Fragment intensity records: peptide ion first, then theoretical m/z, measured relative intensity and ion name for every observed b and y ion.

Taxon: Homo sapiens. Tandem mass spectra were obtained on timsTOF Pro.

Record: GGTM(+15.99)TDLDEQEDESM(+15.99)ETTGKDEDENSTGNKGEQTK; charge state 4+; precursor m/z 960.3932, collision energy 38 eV
x = 363.133; rel = 45; label = b4+ / x = 376.219; rel = 30; label = y3+ / x = 464.181; rel = 63; label = b5+ / x = 525.265; rel = 71; label = y10++ / x = 579.208; rel = 88; label = b6+ / x = 582.286; rel = 30; label = y11++ / x = 692.292; rel = 32; label = b7+ / x = 807.319; rel = 56; label = b8+ / x = 936.362; rel = 81; label = b9+ / x = 969.438; rel = 100; label = y18++
x = 1064.420; rel = 33; label = b10+ / x = 1158.001; rel = 52; label = y21++ / x = 1388.073; rel = 67; label = y25++

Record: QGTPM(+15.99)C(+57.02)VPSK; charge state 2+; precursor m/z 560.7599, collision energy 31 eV
x = 234.145; rel = 40; label = y2+ / x = 287.135; rel = 91; label = b3+ / x = 331.198; rel = 100; label = y3+ / x = 430.266; rel = 22; label = y4+ / x = 531.223; rel = 22; label = b5+ / x = 590.297; rel = 48; label = y5+ / x = 737.332; rel = 38; label = y6+ / x = 790.322; rel = 69; label = b7+ / x = 834.385; rel = 76; label = y7+ / x = 935.432; rel = 10; label = y8+
x = 992.454; rel = 11; label = y9+

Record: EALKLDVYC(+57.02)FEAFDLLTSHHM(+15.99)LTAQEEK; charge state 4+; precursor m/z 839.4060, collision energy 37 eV
x = 546.773; rel = 95; label = b9++ / x = 551.763; rel = 86; label = y9++ / x = 620.293; rel = 66; label = y10++ / x = 620.308; rel = 84; label = b10++ / x = 705.341; rel = 80; label = y6+ / x = 714.333; rel = 87; label = y12++ / x = 769.445; rel = 45; label = b7+ / x = 770.875; rel = 74; label = y13++ / x = 818.425; rel = 71; label = y7+ / x = 827.417; rel = 92; label = y14++
x = 851.395; rel = 100; label = b14++ / x = 884.930; rel = 91; label = y15++ / x = 965.461; rel = 68; label = y8+ / x = 993.983; rel = 32; label = y17++ / x = 1058.504; rel = 39; label = y18++ / x = 1132.039; rel = 75; label = y19++ / x = 1326.611; rel = 41; label = y11+

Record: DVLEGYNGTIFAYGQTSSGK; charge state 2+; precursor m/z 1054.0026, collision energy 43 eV
x = 215.103; rel = 84; label = b2+ / x = 291.166; rel = 38; label = y3+ / x = 328.187; rel = 68; label = b3+ / x = 378.198; rel = 37; label = y4+ / x = 457.229; rel = 58; label = b4+ / x = 479.246; rel = 47; label = y5+ / x = 514.251; rel = 100; label = b5+ / x = 664.326; rel = 64; label = y7+ / x = 677.314; rel = 29; label = b6+ / x = 791.357; rel = 25; label = b7+
x = 827.389; rel = 47; label = y8+ / x = 898.427; rel = 28; label = y9+ / x = 949.426; rel = 27; label = b9+ / x = 1045.495; rel = 53; label = y10+ / x = 1062.510; rel = 19; label = b10+ / x = 1158.579; rel = 55; label = y11+ / x = 1259.627; rel = 10; label = y12+ / x = 1280.616; rel = 40; label = b12+ / x = 1316.648; rel = 26; label = y13+ / x = 1650.776; rel = 35; label = y16+

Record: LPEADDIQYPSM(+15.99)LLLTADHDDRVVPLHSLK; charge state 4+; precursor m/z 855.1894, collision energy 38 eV
x = 340.187; rel = 28; label = b3+ / x = 347.229; rel = 31; label = y3+ / x = 411.224; rel = 13; label = b4+ / x = 484.288; rel = 15; label = y4+ / x = 526.251; rel = 10; label = b5+ / x = 582.348; rel = 58; label = y10++ / x = 641.278; rel = 17; label = b6+ / x = 694.425; rel = 20; label = y6+ / x = 708.391; rel = 40; label = y12++ / x = 754.362; rel = 10; label = b7+
x = 765.905; rel = 33; label = y13++ / x = 801.423; rel = 27; label = y14++ / x = 851.947; rel = 100; label = y15++ / x = 882.420; rel = 19; label = b8+ / x = 892.561; rel = 14; label = y8+ / x = 908.489; rel = 20; label = y16++ / x = 965.031; rel = 21; label = y17++ / x = 1021.573; rel = 33; label = y18++ / x = 1045.484; rel = 24; label = b9+ / x = 1128.031; rel = 28; label = b20++
x = 1138.607; rel = 36; label = y20++ / x = 1142.536; rel = 6; label = b10+ / x = 1187.133; rel = 5; label = y21++ / x = 1229.568; rel = 19; label = b11+ / x = 1268.665; rel = 21; label = y22++ / x = 1376.604; rel = 10; label = b12+

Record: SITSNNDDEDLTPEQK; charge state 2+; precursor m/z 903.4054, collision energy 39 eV
x = 275.171; rel = 27; label = y2+ / x = 302.171; rel = 26; label = b3+ / x = 389.203; rel = 23; label = b4+ / x = 404.214; rel = 27; label = y3+ / x = 501.267; rel = 100; label = y4+ / x = 503.246; rel = 28; label = b5+ / x = 602.314; rel = 33; label = y5+ / x = 617.289; rel = 37; label = b6+ / x = 715.398; rel = 20; label = y6+ / x = 732.316; rel = 4; label = b7+
x = 830.425; rel = 17; label = y7+ / x = 847.343; rel = 20; label = b8+ / x = 959.468; rel = 22; label = y8+ / x = 976.385; rel = 11; label = b9+ / x = 1074.495; rel = 21; label = y9+ / x = 1091.412; rel = 12; label = b10+ / x = 1189.522; rel = 22; label = y10+ / x = 1204.496; rel = 4; label = b11+ / x = 1303.565; rel = 32; label = y11+ / x = 1305.544; rel = 17; label = b12+
x = 1417.608; rel = 5; label = y12+ / x = 1504.640; rel = 21; label = y13+

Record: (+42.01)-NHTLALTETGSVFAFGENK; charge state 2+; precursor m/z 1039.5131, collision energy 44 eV
x = 294.120; rel = 53; label = b2+ / x = 390.198; rel = 44; label = y3+ / x = 395.167; rel = 30; label = b3+ / x = 447.220; rel = 7; label = y4+ / x = 508.251; rel = 38; label = b4+ / x = 579.289; rel = 100; label = b5+ / x = 594.288; rel = 14; label = y5+ / x = 665.325; rel = 35; label = y6+ / x = 692.373; rel = 27; label = b6+ / x = 793.420; rel = 34; label = b7+
x = 812.394; rel = 8; label = y7+ / x = 922.463; rel = 32; label = b8+ / x = 1023.511; rel = 56; label = b9+ / x = 1055.516; rel = 23; label = y10+ / x = 1167.564; rel = 31; label = b11+ / x = 1285.606; rel = 8; label = y12+ / x = 1386.654; rel = 16; label = y13+ / x = 1499.738; rel = 14; label = y14+

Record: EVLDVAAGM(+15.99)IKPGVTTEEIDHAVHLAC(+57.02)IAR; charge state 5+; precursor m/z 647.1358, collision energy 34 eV
x = 457.229; rel = 46; label = b4+ / x = 470.263; rel = 100; label = y8++ / x = 505.782; rel = 56; label = y9++ / x = 519.271; rel = 14; label = y4+ / x = 556.298; rel = 15; label = b5+ / x = 590.308; rel = 54; label = y5+ / x = 688.367; rel = 72; label = y12++ / x = 703.392; rel = 54; label = y6+ / x = 752.888; rel = 32; label = y13++ / x = 755.393; rel = 77; label = b8+
x = 840.451; rel = 62; label = y7+ / x = 1010.556; rel = 42; label = y9+ / x = 1045.028; rel = 89; label = y19++ / x = 1147.615; rel = 77; label = y10+

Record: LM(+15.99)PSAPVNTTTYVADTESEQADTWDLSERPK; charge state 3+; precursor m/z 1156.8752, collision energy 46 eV
x = 261.127; rel = 95; label = b2+ / x = 400.267; rel = 82; label = y3+ / x = 445.212; rel = 14; label = b4+ / x = 516.249; rel = 44; label = b5+ / x = 712.370; rel = 43; label = b7+ / x = 927.460; rel = 55; label = b9+ / x = 1322.106; rel = 68; label = y23++ / x = 1477.188; rel = 100; label = y26++ / x = 1604.750; rel = 60; label = y29++

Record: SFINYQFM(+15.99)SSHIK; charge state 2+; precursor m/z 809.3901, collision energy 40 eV
x = 235.108; rel = 35; label = b2+ / x = 260.197; rel = 61; label = y2+ / x = 348.192; rel = 49; label = b3+ / x = 397.256; rel = 31; label = y3+ / x = 462.235; rel = 44; label = b4+ / x = 484.288; rel = 43; label = y4+ / x = 571.320; rel = 26; label = y5+ / x = 625.298; rel = 22; label = b5+ / x = 718.355; rel = 36; label = y6+ / x = 865.424; rel = 100; label = y7+
x = 900.425; rel = 18; label = b7+ / x = 993.482; rel = 34; label = y8+ / x = 1156.546; rel = 32; label = y9+ / x = 1270.589; rel = 16; label = y10+

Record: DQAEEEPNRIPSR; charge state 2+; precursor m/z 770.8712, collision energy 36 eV
x = 244.093; rel = 42; label = b2+ / x = 315.130; rel = 48; label = b3+ / x = 359.204; rel = 100; label = y3+ / x = 444.173; rel = 39; label = b4+ / x = 472.288; rel = 28; label = y4+ / x = 573.215; rel = 31; label = b5+ / x = 628.389; rel = 41; label = y5+ / x = 702.258; rel = 14; label = b6+ / x = 839.485; rel = 39; label = y7+ / x = 968.527; rel = 14; label = y8+
x = 1069.454; rel = 6; label = b9+ / x = 1182.539; rel = 14; label = b10+ / x = 1366.623; rel = 31; label = b12+

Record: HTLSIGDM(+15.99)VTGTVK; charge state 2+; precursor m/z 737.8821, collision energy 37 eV
x = 239.114; rel = 60; label = b2+ / x = 347.229; rel = 48; label = y3+ / x = 404.250; rel = 40; label = y4+ / x = 439.230; rel = 100; label = b4+ / x = 505.298; rel = 57; label = y5+ / x = 552.314; rel = 49; label = b5+ / x = 724.362; rel = 49; label = b7+ / x = 871.398; rel = 44; label = b8+ / x = 923.450; rel = 77; label = y9+ / x = 1036.534; rel = 24; label = y10+
x = 1123.566; rel = 42; label = y11+ / x = 1229.583; rel = 12; label = b12+ / x = 1236.650; rel = 14; label = y12+ / x = 1337.698; rel = 23; label = y13+

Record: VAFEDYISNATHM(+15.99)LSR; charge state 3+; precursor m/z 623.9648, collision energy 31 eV
x = 262.151; rel = 55; label = y2+ / x = 318.181; rel = 47; label = b3+ / x = 375.235; rel = 40; label = y3+ / x = 416.211; rel = 9; label = y7++ / x = 516.748; rel = 62; label = y9++ / x = 522.270; rel = 17; label = y4+ / x = 562.251; rel = 30; label = b5+ / x = 573.290; rel = 100; label = y10++ / x = 654.822; rel = 41; label = y11++ / x = 659.329; rel = 41; label = y5+
x = 712.335; rel = 50; label = y12++ / x = 725.314; rel = 23; label = b6+ / x = 760.377; rel = 59; label = y6+ / x = 776.857; rel = 57; label = y13++ / x = 831.414; rel = 31; label = y7+ / x = 850.391; rel = 59; label = y14++ / x = 885.909; rel = 29; label = y15++ / x = 945.457; rel = 35; label = y8+ / x = 1032.489; rel = 27; label = y9+ / x = 1145.573; rel = 7; label = y10+

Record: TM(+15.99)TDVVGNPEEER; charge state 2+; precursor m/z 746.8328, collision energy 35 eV
x = 249.090; rel = 19; label = b2+ / x = 304.162; rel = 40; label = y2+ / x = 350.138; rel = 27; label = b3+ / x = 433.204; rel = 8; label = y3+ / x = 465.165; rel = 12; label = b4+ / x = 562.247; rel = 18; label = y4+ / x = 564.233; rel = 42; label = b5+ / x = 659.299; rel = 100; label = y5+ / x = 663.302; rel = 19; label = b6+ / x = 720.323; rel = 10; label = b7+
x = 773.342; rel = 9; label = y6+ / x = 830.364; rel = 74; label = y7+ / x = 834.366; rel = 27; label = b8+ / x = 929.432; rel = 52; label = y8+ / x = 931.419; rel = 6; label = b9+ / x = 1028.501; rel = 11; label = y9+ / x = 1143.528; rel = 21; label = y10+ / x = 1244.575; rel = 16; label = y11+